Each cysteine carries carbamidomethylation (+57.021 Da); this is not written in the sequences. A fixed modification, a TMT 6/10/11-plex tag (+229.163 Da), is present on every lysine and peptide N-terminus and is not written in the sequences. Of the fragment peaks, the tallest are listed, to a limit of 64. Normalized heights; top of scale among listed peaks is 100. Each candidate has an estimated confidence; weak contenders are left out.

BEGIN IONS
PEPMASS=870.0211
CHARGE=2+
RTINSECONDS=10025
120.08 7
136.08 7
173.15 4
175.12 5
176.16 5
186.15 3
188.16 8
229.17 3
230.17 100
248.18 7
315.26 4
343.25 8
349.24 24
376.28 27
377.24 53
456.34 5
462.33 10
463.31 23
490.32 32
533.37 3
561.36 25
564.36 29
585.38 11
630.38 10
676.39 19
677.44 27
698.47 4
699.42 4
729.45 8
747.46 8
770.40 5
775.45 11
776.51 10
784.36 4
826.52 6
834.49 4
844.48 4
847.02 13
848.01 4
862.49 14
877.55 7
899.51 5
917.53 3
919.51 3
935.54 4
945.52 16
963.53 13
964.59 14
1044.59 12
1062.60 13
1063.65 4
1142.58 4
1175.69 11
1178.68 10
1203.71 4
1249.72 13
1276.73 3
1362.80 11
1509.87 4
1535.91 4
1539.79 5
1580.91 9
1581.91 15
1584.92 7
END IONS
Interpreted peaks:
* 376.28 = y1 +K
* 463.31 = y2 +S
* 564.36 = y3 +T
* 677.44 = y4 +L
* 776.51 = y5 +V
* 877.55 = y6 +T
* 964.59 = y7 +S
* 1063.65 = y8 +V
* 1178.68 = y9 +S(+27.99)
* 1249.72 = y10 +A
* 1362.80 = y11 +L
* 377.24 = b1 +F
* 490.32 = b2 +L
* 561.36 = b3 +A
* 676.39 = b4 +S(+27.99)
* 775.45 = b5 +V
* 862.49 = b6 +S
* 963.53 = b7 +T
* 1062.60 = b8 +V
* 1175.69 = b9 +L
* 1276.73 = b10 +T
* 844.48 = b6-H2O
* 945.52 = b7-H2O
* 1044.59 = b8-H2O
* 349.24 = a1
* 462.33 = a2
* 533.37 = a3
* 747.46 = a5
* 834.49 = a6
* 935.54 = a7
* 120.08 = immonium F
* 230.17 = whole tag
Potential peptides:
1. FLAS(+27.99)VSTVLTSK (0.90)
Modifications: formylation on S4
Precursor mass error: -0.3 ppm
Share of listed intensity explained: 74%
Protein: Hemoglobin subunit alpha (HBA1, P69905)
Species: Homo sapiens
Observed mass: 1738.028 Da
Stretches of unproven order: none

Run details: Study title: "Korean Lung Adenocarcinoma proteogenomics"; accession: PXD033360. The material is from Homo sapiens. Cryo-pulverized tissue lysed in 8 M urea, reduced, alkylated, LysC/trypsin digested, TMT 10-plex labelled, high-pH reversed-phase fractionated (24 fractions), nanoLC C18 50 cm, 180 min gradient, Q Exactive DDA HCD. Sample details: material: lung tissue; clinical group: never-smoker lung adenocarcinoma without EGFR or ALK alteration; extract: tryptic peptides, high-pH reversed-phase fraction, global proteome; fraction: 10. Digestion was done with trypsin. Note that the data were acquired on Q Exactive with HCD fragmentation.